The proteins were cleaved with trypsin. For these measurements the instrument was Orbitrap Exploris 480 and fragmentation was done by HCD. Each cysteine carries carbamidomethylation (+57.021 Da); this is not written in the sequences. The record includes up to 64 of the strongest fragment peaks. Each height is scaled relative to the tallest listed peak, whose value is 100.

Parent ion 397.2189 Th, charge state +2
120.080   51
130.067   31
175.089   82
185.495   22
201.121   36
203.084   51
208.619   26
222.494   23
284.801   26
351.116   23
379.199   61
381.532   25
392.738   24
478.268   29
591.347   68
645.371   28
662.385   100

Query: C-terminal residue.
That is lysine (K).

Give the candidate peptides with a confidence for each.
  MAIVTMK (confidence 98%)

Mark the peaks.
379.199 is y3; 478.268 is y4; 591.347 is y5; 662.385 is y6; 203.084 is b2; 175.089 is a2; 201.121 is int VT

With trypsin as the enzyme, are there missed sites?
None were missed.